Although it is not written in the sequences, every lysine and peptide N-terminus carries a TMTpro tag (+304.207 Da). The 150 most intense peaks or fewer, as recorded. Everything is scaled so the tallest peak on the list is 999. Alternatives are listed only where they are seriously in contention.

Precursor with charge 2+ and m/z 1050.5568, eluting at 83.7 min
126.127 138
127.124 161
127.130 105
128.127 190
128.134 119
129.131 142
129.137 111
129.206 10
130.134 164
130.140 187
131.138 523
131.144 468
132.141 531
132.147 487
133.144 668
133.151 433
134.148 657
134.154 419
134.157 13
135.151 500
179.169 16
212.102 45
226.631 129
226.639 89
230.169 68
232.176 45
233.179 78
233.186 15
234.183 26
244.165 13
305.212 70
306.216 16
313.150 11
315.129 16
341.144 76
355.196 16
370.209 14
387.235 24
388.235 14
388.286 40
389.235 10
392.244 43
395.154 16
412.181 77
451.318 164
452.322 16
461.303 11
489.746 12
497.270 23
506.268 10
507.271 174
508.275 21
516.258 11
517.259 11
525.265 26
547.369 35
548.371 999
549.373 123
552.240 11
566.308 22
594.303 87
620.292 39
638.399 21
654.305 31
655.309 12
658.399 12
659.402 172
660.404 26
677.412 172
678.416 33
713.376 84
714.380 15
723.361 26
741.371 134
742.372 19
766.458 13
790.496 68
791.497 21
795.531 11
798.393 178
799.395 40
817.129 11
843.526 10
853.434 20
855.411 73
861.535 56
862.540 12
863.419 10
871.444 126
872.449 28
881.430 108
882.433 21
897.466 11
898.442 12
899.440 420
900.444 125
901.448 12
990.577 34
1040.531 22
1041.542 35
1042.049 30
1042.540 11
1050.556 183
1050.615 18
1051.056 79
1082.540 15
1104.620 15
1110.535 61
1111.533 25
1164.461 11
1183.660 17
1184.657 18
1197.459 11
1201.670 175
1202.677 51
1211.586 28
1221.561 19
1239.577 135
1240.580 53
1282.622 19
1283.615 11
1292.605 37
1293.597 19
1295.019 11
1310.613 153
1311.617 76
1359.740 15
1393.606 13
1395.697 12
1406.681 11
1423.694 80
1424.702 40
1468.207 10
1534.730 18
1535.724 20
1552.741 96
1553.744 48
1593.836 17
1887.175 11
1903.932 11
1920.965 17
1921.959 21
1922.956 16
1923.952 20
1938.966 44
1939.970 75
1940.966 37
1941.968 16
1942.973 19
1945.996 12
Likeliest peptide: SDSFGTPNEAIEPK, probability 0.99
Modifications: only the fixed ones; Elemental formula: C80[13C]14H148N18[15N]4O31; Calculated monoisotopic mass: 2099.1032 Da; Error: -2.0 ppm; Bond coverage: 13 of 13; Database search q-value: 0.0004; Neutral mass: 2099.099 Da
Fragment assignments:
548.371,y2
133.144,reporter
134.148,reporter
132.141,reporter
131.138,reporter
135.151,reporter
132.147,reporter
131.144,reporter
133.151,reporter
899.440,b6
134.154,reporter
128.127,reporter
130.140,reporter
1050.556,p++
798.393,b5
1201.670,y8
507.271,b2
659.402,y3-H2O
677.412,y3
130.134,reporter
451.318,y1
127.124,reporter
1310.613,b10
129.131,reporter
126.127,reporter
1239.577,b9
741.371,b4
871.444,a6
900.444,b6 isotope
549.373,y2 isotope
128.134,reporter
129.137,reporter
881.430,b6-H2O
127.130,reporter
1552.741,b12
594.303,b3
713.376,a4
1423.694,b11
1051.056,p++ isotope
412.181,internal-PNEA
341.144,internal-PNE
1311.617,b10 isotope
305.212,intact tag
790.496,y4
1110.535,b8
861.535,y5
1240.580,b9 isotope
1202.677,y8 isotope
1553.744,b12 isotope
212.102,internal-PN
392.244,b1
1424.702,b11 isotope
799.395,b5 isotope
1292.605,b10-H2O
1041.542,p-H2O++
990.577,y6
678.416,y3 isotope
654.305,internal-PNEAIE
1042.049,p-H2O++ isotope
872.449,a6 isotope
1211.586,a9
525.265,internal-PNEAI
660.404,y3-H2O isotope
723.361,b4-H2O
1111.533,b8 isotope
566.308,a3
882.433,b6-H2O isotope
791.497,y4 isotope
508.275,b2 isotope
1535.724,b12-NH3
1221.561,b9-H2O
1282.622,a10
742.372,b4 isotope
1293.597,b10-H2O isotope
1184.657,y8-H2O isotope
1534.730,b12-H2O
1183.660,y8-H2O
1593.836,y12
306.216,intact tag isotope
315.129,internal-NEA
452.322,y1 isotope
1359.740,y10
1082.540,a8
1104.620,y7
714.380,a4 isotope
134.157,reporter
901.448,b6 2nd isotope
655.309,internal-PNEAIE isotope
1395.697,a11
862.540,y5 isotope
313.150,internal-TPN
1283.615,a10 isotope
1406.681,b11-NH3
843.526,y5-H2O

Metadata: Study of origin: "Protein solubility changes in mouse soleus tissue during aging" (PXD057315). This one is from Mus musculus. Tissue fractions run on short gels, in-gel trypsin digestion, 18-plex TMT labelling, basic pH reverse phase fractionation, nano C18 LC-MS/MS (90 min gradient) on Orbitrap Exploris 480, data-dependent HCD. Sample conditions: run type: fraction series; material: soleus muscle; fraction: 54. Cleavage enzyme: trypsin. Which instrument and fragmentation? Orbitrap Exploris 480 and HCD.